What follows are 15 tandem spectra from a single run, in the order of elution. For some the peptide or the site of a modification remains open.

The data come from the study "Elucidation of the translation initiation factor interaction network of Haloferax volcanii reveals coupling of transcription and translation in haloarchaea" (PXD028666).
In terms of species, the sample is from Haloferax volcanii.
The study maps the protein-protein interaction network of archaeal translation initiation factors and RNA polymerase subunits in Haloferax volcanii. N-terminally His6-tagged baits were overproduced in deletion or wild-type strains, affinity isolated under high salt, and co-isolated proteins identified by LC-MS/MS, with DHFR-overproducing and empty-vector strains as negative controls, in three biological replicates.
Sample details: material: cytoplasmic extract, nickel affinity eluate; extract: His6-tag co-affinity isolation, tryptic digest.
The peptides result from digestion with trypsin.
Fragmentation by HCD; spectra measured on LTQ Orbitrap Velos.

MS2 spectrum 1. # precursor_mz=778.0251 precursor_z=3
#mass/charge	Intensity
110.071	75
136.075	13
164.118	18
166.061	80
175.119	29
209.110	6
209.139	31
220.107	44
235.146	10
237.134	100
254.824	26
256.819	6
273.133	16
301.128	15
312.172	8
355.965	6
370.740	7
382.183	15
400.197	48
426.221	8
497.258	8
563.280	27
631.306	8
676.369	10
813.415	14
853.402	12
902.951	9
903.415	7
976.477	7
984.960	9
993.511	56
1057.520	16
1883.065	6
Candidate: VHYVNAGYM[Oxidation]SHPM[Oxidation]HIHNHR
ID confidence: 90%
Calculated monoisotopic mass: 2331.0538 Da
Labelled peaks: 237.134 [b2]; 110.071 [imm H]; 993.511 [y8-CH4SO]; 400.197 [b3]; 209.139 [a2]; 175.119 [y1]; 563.280 [y4]; 1057.520 [y8]; 273.133 [int HY-CO]; 301.128 [int HY]; 382.183 [b3-H2O]; 813.415 [y6]; 136.075 [imm Y]; 676.369 [y5]; 426.221 [y3]

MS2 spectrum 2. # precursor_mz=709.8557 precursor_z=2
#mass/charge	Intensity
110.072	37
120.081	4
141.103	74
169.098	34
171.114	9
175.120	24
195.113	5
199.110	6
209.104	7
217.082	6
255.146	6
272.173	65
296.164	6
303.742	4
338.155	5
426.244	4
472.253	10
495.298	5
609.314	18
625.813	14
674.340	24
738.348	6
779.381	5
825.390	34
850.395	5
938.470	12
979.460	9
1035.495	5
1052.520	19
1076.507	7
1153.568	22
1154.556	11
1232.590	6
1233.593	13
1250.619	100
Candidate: APPTNLSEHAEPR
ID confidence: 99%
Calculated monoisotopic mass: 1417.6950 Da
Labelled peaks: 1250.619 [y11]; 141.103 [a2]; 272.173 [y2]; 110.072 [imm H]; 169.098 [b2]; 825.390 [y7]; 674.340 [y12^2]; 175.120 [y1]; 1153.568 [y10]; 1052.520 [y9]; 609.314 [y5]; 625.813 [y11^2]; 1233.593 [y11-NH3]; 938.470 [y8]; 472.253 [y4]; 171.114 [int PT-CO]; 209.104 [int HA]; 217.082 [int SE]; 255.146 [y2-NH3]; 296.164 [int PPT]; 199.110 [int PT]; 195.113 [int PP]; 1035.495 [y9-NH3]

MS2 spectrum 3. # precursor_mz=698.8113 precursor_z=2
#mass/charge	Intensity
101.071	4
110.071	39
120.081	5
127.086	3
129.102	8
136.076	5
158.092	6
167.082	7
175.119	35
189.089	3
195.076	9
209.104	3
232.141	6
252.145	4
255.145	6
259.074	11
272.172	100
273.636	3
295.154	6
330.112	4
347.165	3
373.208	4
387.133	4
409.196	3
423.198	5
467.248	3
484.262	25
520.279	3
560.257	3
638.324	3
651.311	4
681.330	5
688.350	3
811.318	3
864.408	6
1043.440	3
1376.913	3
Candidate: QM[Oxidation]AGENVTYDPR
ID confidence: 90%
Calculated monoisotopic mass: 1395.6089 Da
Labelled peaks: 272.172 [y2]; 175.119 [y1]; 259.074 [b2-NH3]; 158.092 [y1-NH3]; 864.408 [y7]; 255.145 [y2-NH3]; 136.076 [imm Y]; 651.311 [y5]; 101.071 [a1]; 330.112 [b3-NH3]; 387.133 [b4-NH3]

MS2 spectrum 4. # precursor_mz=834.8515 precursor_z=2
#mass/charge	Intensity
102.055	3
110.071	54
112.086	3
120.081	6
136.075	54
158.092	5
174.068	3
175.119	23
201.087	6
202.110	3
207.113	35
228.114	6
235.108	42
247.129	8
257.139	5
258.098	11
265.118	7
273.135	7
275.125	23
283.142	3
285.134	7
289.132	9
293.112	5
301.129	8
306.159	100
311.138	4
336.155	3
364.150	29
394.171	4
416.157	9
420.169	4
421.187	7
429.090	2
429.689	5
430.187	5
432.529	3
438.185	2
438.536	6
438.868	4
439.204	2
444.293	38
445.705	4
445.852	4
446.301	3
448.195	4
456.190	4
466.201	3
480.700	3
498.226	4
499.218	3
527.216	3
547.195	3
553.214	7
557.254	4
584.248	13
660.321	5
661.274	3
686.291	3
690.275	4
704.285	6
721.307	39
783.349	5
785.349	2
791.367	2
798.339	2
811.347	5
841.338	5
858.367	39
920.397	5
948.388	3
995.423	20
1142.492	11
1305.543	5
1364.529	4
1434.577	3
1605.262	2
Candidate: YAEYFHHHYDMR
ID confidence: 99%
Calculated monoisotopic mass: 1667.6939 Da
Labelled peaks: 306.159 [y2]; 136.075 [imm Y]; 110.071 [imm H]; 235.108 [b2]; 858.367 [y6]; 721.307 [y5]; 207.113 [a2]; 364.150 [b3]; 275.125 [int HH]; 175.119 [y1]; 995.423 [y7]; 584.248 [y4]; 1142.492 [y8]; 289.132 [y2-NH3]; 416.157 [int HYD]; 301.129 [int HY]; 247.129 [int HH-CO]; 421.187 [y3]; 273.135 [int HY-CO]; 285.134 [int FH]; 553.214 [int HHYD]; 265.118 [int EY-CO]; 120.081 [imm F]; 704.285 [y5-NH3]; 201.087 [int AE]; 811.347 [b6]; 1305.543 [y9]; 783.349 [a6]; 841.338 [y6-NH3]; 430.187 [y6^2 13C]; 429.689 [y6^2]; 158.092 [y1-NH3]; 257.139 [int FH-CO]; 293.112 [int EY]; 311.138 [int YF]; 448.195 [int YFH]; 499.218 [a4]; 336.155 [a3]; 102.055 [imm E]; 527.216 [b4]; 547.195 [int HYDM]; 112.086 [imm R-NH3]; 283.142 [int YF-CO]; 948.388 [b7]; 438.185 [int HHY]

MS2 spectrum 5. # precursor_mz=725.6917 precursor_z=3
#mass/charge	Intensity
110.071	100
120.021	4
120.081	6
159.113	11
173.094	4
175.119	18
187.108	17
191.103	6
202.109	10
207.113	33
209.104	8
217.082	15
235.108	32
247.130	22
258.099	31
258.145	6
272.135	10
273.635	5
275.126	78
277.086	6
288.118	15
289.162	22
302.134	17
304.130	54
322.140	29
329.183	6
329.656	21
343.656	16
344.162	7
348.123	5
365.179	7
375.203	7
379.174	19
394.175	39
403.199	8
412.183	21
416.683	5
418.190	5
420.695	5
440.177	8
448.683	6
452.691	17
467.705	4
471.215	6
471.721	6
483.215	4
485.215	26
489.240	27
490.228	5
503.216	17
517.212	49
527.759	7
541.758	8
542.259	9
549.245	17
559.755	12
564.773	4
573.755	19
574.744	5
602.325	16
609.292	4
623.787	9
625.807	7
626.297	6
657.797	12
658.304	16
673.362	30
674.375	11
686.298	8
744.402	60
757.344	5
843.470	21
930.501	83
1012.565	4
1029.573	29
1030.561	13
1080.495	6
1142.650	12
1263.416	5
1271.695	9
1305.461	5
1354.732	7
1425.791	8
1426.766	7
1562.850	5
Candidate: no reliable match

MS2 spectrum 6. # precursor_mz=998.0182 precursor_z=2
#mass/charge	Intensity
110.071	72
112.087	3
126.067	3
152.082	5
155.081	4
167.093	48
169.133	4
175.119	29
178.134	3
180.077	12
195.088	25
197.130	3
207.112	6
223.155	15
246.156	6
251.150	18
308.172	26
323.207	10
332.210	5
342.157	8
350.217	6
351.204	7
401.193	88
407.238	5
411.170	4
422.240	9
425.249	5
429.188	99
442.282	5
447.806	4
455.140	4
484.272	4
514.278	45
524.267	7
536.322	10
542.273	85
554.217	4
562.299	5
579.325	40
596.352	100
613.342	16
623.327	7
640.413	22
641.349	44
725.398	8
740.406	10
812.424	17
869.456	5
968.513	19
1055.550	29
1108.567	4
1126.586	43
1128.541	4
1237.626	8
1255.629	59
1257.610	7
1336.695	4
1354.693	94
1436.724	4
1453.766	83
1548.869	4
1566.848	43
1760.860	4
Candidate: SFGHLVVEASGVSEPGPVAR
ID confidence: 99%
Calculated monoisotopic mass: 1994.0221 Da
Labelled peaks: 596.352 [y6]; 429.188 [b4]; 1354.693 [y14]; 401.193 [a4]; 542.273 [b5]; 1453.766 [y15]; 110.071 [imm H]; 1255.629 [y13]; 167.093 [int GH-CO]; 514.278 [a5]; 641.349 [b6]; 1566.848 [y16]; 1126.586 [y12]; 579.325 [y6-NH3]; 175.119 [y1]; 1055.550 [y11]; 308.172 [int GHL]; 195.088 [int GH]; 968.513 [y10]; 251.150 [int HL]; 812.424 [y8]; 613.342 [a6]; 223.155 [int HL-CO]; 740.406 [b7]; 422.240 [int PGPVA]; 725.398 [y7]; 342.157 [int FGH]; 1237.626 [y13-H2O]; 524.267 [b5-H2O]; 623.327 [b6-H2O]; 351.204 [int PGPV]; 207.112 [a2]; 350.217 [int HLV]; 246.156 [y2]; 407.238 [int GHLV]; 869.456 [b8]; 425.249 [y4-NH3]; 442.282 [y4]; 169.133 [int PV-CO]; 1108.567 [y12-H2O]; 1436.724 [y15-NH3]; 1336.695 [y14-H2O]; 155.081 [int PG]; 112.087 [imm R-NH3]; 197.130 [int PV]

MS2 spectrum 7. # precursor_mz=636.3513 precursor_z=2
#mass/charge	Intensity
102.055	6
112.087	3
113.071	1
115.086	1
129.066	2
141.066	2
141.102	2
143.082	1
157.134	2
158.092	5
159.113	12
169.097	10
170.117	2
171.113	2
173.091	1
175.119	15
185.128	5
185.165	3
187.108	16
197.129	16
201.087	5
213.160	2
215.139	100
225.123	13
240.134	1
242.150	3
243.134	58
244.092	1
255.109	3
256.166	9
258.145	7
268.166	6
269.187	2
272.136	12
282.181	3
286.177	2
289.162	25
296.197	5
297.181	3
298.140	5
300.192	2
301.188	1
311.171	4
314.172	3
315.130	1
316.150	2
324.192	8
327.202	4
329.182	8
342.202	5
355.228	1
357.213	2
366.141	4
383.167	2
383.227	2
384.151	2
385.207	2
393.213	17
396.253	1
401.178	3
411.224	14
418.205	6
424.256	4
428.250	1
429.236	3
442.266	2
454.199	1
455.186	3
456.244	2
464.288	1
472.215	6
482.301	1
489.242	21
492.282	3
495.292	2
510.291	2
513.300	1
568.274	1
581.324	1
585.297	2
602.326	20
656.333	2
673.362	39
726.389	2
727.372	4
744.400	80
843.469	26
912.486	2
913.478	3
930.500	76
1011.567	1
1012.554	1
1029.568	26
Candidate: ELVSVAALAENR
ID confidence: 99%
Calculated monoisotopic mass: 1270.6881 Da
Labelled peaks: 215.139 [a2]; 744.400 [y7]; 930.500 [y9]; 243.134 [b2]; 673.362 [y6]; 1029.568 [y10]; 843.469 [y8]; 289.162 [y2]; 489.242 [y4]; 602.326 [y5]; 187.108 [int VS]; 175.119 [y1]; 411.224 [b4-H2O]; 225.123 [b2-H2O]; 159.113 [int VS-CO]; 272.136 [y2-NH3]; 169.097 [int VS-H2O]; 256.166 [int AAL]; 329.182 [int SVAA]; 324.192 [b3-H2O]; 258.145 [int SVA]; 418.205 [y3]; 472.215 [y4-NH3]; 268.166 [int VSV-H2O]; 102.055 [a1]; 342.202 [b3]; 185.128 [int AL]; 201.087 [int AE]; 158.092 [y1-NH3]; 727.372 [y7-NH3]; 327.202 [int AALA]; 112.087 [imm R-NH3]; 242.150 [int VAA]; 913.478 [y9-NH3]; 314.172 [int LAE]; 401.178 [y3-NH3]; 429.236 [b4]; 282.181 [int LVS-H2O]; 185.165 [int LV-CO]; 912.486 [y9-H2O]; 585.297 [y5-NH3]; 286.177 [int VSV]; 510.291 [b5-H2O]; 171.113 [int VA]; 357.213 [int VSVA]; 213.160 [int LV]; 300.192 [int LVS]; 157.134 [int AL-CO]; 656.333 [y6-NH3]; 385.207 [int ALAE]; 726.389 [y7-H2O]; 143.082 [int AA]; 115.086 [int AA-CO]; 244.092 [int EN]; 240.134 [int SVA-H2O]; 315.130 [int AEN]; 1011.567 [y10-H2O]; 173.091 [int AE-CO]; 581.324 [b6-H2O]

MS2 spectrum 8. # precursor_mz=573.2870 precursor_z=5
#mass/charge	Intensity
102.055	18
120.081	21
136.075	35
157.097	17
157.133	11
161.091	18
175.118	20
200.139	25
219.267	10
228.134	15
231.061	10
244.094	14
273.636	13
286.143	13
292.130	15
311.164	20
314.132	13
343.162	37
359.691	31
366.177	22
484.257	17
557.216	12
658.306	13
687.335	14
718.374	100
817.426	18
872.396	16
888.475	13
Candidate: YAGLAGELESAGVSPTDAGDLAVPHHATR
ID confidence: 60%
Labelled peaks: 718.374 [y6]; 136.075 [imm Y]; 359.691 [y6^2]; 175.118 [y1]; 311.164 [y5^2]; 102.055 [imm E]; 484.257 [y4]; 157.097 [int GV]; 228.134 [int AGV]; 292.130 [b3]; 244.094 [int DAG]; 314.132 [int PTD]; 888.475 [y8]; 557.216 [int PTDAGD]

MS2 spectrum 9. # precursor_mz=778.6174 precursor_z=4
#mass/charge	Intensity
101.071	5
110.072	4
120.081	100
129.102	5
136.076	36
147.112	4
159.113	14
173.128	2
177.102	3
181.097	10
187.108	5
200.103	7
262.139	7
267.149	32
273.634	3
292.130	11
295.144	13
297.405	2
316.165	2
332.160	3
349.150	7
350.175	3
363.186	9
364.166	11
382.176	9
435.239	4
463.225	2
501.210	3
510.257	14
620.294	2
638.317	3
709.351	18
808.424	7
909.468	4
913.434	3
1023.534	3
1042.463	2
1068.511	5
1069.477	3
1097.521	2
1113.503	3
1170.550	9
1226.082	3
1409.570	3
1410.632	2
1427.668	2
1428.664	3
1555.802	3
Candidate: FFSVYQGFGGAEEHKGEFANTVAQFTDK
ID confidence: 99%
Calculated monoisotopic mass: 3110.4410 Da
Labelled peaks: 120.081 [imm F]; 136.076 [imm Y]; 267.149 [a2]; 709.351 [y6]; 159.113 [int SV-CO]; 510.257 [y4]; 295.144 [b2]; 364.166 [b3-H2O]; 292.130 [int YQ]; 363.186 [y3]; 382.176 [b3]; 1170.550 [y22^2]; 262.139 [y2]; 808.424 [y7]; 200.103 [int AQ]; 349.150 [int YQG]; 187.108 [int SV]; 129.102 [y1-H2O]; 101.071 [imm Q]; 1068.511 [y20^2]; 110.072 [imm H]; 909.468 [y8]; 147.112 [y1]; 638.317 [y5]; 1555.802 [y14]; 1428.664 [y13 13C]; 1226.082 [y23-NH3^2]; 1427.668 [y13]; 1410.632 [y13-NH3]; 620.294 [y5-H2O]; 463.225 [b4-H2O]

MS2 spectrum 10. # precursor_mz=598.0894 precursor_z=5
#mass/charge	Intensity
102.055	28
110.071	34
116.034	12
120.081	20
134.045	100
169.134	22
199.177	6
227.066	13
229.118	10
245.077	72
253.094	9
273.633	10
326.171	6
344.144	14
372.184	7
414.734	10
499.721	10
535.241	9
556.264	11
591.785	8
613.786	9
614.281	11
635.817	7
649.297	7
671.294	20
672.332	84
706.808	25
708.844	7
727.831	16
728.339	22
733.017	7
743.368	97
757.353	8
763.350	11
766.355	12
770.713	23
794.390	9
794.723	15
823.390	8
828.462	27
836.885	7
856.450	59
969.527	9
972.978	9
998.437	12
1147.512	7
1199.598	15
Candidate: LREGTDALLDDLGEAHHTLHDAFPVED
ID confidence: 90%
Calculated monoisotopic mass: 2985.4104 Da
Labelled peaks: 134.045 [y1]; 743.368 [b7]; 672.332 [b6]; 245.077 [y2-H2O]; 856.450 [b8]; 110.071 [imm H]; 102.055 [imm E]; 828.462 [a8]; 770.713 [b21^3]; 120.081 [imm F]; 794.723 [b22^3 13C]; 1199.598 [b11]; 344.144 [y3-H2O]; 116.034 [y1-H2O]; 229.118 [int LD]; 253.094 [int HD]; 972.978 [b18^2]; 969.527 [b9]; 794.390 [b22^3]; 591.785 [b11-NH3^2]; 372.184 [b7^2]; 326.171 [int PVE]

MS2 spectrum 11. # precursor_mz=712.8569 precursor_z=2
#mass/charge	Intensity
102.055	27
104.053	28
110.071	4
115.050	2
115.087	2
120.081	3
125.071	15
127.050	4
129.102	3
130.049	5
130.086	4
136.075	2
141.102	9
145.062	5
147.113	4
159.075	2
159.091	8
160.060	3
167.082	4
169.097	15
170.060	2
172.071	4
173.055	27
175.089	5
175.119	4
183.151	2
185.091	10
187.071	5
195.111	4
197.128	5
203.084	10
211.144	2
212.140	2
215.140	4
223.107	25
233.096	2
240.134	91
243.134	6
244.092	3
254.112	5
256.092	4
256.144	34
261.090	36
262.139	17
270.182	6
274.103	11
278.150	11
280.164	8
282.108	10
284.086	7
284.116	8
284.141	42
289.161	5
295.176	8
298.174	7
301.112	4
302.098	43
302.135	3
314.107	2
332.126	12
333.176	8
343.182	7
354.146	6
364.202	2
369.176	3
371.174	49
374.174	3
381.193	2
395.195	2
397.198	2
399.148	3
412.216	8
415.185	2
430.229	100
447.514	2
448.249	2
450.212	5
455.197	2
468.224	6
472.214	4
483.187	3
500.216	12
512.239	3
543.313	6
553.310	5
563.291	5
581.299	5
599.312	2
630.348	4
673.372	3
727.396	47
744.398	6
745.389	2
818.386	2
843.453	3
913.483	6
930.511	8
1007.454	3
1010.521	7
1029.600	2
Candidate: DGELPWPSIPADK
ID confidence: 99%
Calculated monoisotopic mass: 1423.6983 Da
Labelled peaks: 430.229 [y4]; 727.396 [y7]; 302.098 [b3]; 102.055 [imm E]; 173.055 [b2]; 262.139 [y2]; 274.103 [a3]; 159.091 [imm W]; 280.164 [int PSI-H2O]; 412.216 [y4-H2O]; 333.176 [y3]; 284.086 [b3-H2O]; 1010.521 [y9]; 298.174 [int PSI]; 913.483 [y8]; 468.224 [int PWPS]; 543.313 [y5]; 553.310 [y10-H2O^2]; 145.062 [a2]; 147.113 [y1]; 130.086 [y1-NH3]; 630.348 [y6]; 129.102 [y1-H2O]; 512.239 [b5]; 381.193 [int PWP]; 364.202 [y7^2]; 415.185 [b4]

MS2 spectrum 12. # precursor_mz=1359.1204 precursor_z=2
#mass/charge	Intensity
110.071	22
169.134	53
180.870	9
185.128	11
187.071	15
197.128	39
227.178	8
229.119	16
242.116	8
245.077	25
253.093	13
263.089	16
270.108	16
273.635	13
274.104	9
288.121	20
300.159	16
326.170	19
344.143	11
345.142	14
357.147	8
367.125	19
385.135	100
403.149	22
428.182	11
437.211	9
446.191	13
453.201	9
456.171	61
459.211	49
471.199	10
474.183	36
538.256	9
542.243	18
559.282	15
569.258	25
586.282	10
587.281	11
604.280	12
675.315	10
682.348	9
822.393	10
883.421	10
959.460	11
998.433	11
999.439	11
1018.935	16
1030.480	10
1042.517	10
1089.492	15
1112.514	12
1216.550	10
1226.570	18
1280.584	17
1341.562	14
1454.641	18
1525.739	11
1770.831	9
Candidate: EGTDALLDDLGEAHHTLHDAFPVED
ID confidence: 90%
Calculated monoisotopic mass: 2716.2253 Da
Labelled peaks: 385.135 [b4-H2O]; 456.171 [b5-H2O]; 169.134 [int PV-CO]; 459.211 [y4]; 197.128 [int PV]; 474.183 [b5]; 569.258 [b6-H2O]; 245.077 [y2-H2O]; 110.071 [imm H]; 403.149 [b4]; 288.121 [b3]; 326.170 [int PVE]; 1280.584 [y11]; 270.108 [b3-H2O]; 229.119 [int LD]; 300.159 [int DAL]; 263.089 [y2]; 187.071 [b2]; 345.142 [int GTDA]; 253.093 [int HD]; 446.191 [a5]; 344.143 [y3-H2O]; 185.128 [int AL]; 471.199 [int HDAF]; 1770.831 [b17-H2O]; 682.348 [b7-H2O]; 274.104 [int GTD]; 227.178 [int LL]

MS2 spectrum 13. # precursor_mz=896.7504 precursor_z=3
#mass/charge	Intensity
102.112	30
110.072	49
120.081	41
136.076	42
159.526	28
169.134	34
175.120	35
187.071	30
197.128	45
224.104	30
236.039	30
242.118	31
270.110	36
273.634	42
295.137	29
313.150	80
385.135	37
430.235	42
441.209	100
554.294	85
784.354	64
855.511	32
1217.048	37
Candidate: no peptide assigned

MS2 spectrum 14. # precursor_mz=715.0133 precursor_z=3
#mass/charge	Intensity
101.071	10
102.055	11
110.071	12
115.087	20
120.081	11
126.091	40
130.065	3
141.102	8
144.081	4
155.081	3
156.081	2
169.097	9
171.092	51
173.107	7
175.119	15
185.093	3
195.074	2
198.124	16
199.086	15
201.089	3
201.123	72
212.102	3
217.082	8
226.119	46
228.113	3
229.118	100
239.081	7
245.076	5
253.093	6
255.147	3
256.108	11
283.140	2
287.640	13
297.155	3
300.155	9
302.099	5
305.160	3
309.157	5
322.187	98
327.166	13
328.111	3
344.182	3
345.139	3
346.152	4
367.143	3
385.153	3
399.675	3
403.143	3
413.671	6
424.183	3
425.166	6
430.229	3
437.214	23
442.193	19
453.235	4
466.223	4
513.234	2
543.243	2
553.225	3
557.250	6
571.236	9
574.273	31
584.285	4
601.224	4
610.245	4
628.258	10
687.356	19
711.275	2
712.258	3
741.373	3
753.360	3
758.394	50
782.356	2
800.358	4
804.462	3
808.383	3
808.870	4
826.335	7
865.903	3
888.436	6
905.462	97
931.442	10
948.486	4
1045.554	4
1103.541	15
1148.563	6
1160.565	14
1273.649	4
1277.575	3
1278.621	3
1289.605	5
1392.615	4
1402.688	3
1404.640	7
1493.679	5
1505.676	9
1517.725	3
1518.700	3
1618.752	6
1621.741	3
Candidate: no reliable match

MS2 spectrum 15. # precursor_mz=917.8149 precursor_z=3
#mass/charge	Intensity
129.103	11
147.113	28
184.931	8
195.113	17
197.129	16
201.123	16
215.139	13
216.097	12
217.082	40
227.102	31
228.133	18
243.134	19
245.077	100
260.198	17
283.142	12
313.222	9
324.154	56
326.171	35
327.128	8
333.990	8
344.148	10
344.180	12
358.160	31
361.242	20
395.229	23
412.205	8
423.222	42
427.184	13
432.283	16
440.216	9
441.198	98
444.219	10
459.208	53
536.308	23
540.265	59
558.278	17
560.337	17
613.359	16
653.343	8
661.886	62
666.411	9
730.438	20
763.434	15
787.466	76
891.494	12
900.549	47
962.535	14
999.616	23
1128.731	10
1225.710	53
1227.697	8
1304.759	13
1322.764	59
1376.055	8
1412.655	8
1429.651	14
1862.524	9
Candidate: DEITVLETNLDDAPPEVLGGLQATLK
ID confidence: 99%
Calculated monoisotopic mass: 2750.4226 Da
Labelled peaks: 245.077 [b2]; 441.198 [b4-H2O]; 787.466 [y8]; 661.886 [y13^2]; 1322.764 [y13]; 540.265 [b5-H2O]; 324.154 [int PPE]; 1225.710 [y12]; 459.208 [b4]; 900.549 [y9]; 423.222 [int PPEV]; 217.082 [a2]; 326.171 [int PEV]; 358.160 [b3]; 227.102 [int PE]; 147.113 [y1]; 536.308 [int PPEVL]; 999.616 [y10]; 361.242 [y3]; 730.438 [y7]; 243.134 [int EI]; 228.133 [int NL]; 195.113 [int PP]; 560.337 [y5]; 558.278 [b5]; 260.198 [y2]; 201.123 [int TV]; 613.359 [y12^2]; 197.129 [int IT-H2O]; 432.283 [y4]; 1429.651 [b13]; 1304.759 [y13-H2O]; 215.139 [int IT]; 216.097 [int TN]; 344.180 [int EIT]; 129.103 [y1-H2O]; 653.343 [b6-H2O]; 1412.655 [b13-NH3]